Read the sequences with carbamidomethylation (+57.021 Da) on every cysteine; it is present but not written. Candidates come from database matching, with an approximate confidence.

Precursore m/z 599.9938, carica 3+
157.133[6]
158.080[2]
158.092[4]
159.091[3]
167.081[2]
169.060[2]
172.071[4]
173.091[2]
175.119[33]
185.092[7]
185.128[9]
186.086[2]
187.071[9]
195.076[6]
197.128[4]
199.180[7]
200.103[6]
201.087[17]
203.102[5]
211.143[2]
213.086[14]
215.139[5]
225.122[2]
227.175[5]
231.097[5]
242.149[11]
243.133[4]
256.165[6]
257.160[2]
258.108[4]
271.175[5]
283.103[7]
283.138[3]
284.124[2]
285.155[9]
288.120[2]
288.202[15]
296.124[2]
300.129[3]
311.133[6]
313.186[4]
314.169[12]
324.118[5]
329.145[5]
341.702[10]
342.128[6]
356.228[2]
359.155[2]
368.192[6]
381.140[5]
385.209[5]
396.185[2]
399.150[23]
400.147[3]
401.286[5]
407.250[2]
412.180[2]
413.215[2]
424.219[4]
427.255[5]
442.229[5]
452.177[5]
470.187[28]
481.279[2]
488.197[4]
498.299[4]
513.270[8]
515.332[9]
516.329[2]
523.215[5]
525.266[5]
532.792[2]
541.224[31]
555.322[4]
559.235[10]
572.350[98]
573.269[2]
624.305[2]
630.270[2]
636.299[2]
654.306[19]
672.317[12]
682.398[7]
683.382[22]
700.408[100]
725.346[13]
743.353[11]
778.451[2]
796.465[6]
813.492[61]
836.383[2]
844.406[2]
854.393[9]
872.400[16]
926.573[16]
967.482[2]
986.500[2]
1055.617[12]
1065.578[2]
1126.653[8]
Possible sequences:
1) ETEGAALAEILQGNLIR [99%]
Theoretical neutral mass: 1796.9632 Da | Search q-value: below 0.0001 | From protein: YicC family protein (SPO1944, Q5LS26) | Protein positions: 152-168 | Observed mass: 1796.960 Da
Assigned peaks: internal-AL-CO at 157.133 | y1-NH3+ at 158.092 | internal-EG-H2O at 169.060 | internal-GN at 172.071 | internal-AE-CO at 173.091 | y1+ at 175.119 | internal-AL at 185.128 | internal-QG at 186.086 | internal-EG at 187.071 | internal-IL-CO at 199.180 | internal-GAA at 200.103 | internal-AE at 201.087 | a2+ at 203.102 | b2-H2O+ at 213.086 | internal-EI-CO at 215.139 | internal-EI-H2O at 225.122 | internal-IL at 227.175 | b2+ at 231.097 | internal-LQ at 242.149 | internal-EI at 243.133 | internal-AAL at 256.165 | internal-EGA at 258.108 | y2-NH3+ at 271.175 | internal-GNL at 285.155 | internal-TEG at 288.120 | y2+ at 288.202 | internal-QGN at 300.129 | internal-GAAL at 313.186 | internal-LAE at 314.169 | internal-EGAA at 329.145 | b3-H2O+ at 342.128 | internal-TEGA at 359.155 | internal-ALAE at 385.209 | b4-H2O+ at 399.150 | y3+ at 401.286 | y7++ at 407.250 | internal-LQGN at 413.215 | internal-LAEI at 427.255 | b5-H2O+ at 470.187 | b5+ at 488.197 | y4-NH3+ at 498.299 | y4+ at 515.332 | b6-H2O+ at 541.224 | y5-NH3+ at 555.322 | b6+ at 559.235 | y5+ at 572.350 | b7-H2O+ at 654.306 | b7+ at 672.317 | y13-H2O++ at 682.398 | y6-NH3+ at 683.382 | y6+ at 700.408 | b8-H2O+ at 725.346 | b8+ at 743.353 | y7-NH3+ at 796.465 | y7+ at 813.492 | a9+ at 844.406 | b9-H2O+ at 854.393 | b9+ at 872.400 | y8+ at 926.573 | y9+ at 1055.617 | y10+ at 1126.653

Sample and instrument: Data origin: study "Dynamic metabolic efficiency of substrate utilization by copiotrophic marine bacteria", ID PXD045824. Organisms in this study: Alteromonas macleodii and Ruegeria pomeroyi DSS-3. Protease: trypsin. The instrument in this experiment was Orbitrap Fusion.